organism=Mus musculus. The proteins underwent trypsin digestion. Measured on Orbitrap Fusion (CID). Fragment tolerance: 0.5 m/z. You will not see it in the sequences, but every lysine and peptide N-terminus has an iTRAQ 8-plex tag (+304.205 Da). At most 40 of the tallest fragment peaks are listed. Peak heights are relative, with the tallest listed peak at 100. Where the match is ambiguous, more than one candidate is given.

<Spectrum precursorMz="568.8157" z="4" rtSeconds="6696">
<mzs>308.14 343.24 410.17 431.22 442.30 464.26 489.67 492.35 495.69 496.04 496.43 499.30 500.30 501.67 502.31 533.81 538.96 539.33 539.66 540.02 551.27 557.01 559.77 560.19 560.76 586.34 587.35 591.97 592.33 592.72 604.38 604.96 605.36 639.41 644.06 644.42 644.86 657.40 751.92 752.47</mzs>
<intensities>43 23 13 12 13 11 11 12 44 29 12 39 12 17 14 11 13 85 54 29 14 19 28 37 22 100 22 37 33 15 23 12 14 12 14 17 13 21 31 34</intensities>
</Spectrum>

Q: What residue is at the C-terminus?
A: R (arginine).

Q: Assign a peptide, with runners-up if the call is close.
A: WIYDTSKLASGVPAR (90%)

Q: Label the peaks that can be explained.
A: {"343.24": "y3", "442.30": "y4", "499.30": "y5", "586.34": "y6", "657.40": "y7", "604.38": "b2", "751.92": "b7++", "500.30": "y5 isotope", "587.35": "y6 isotope"}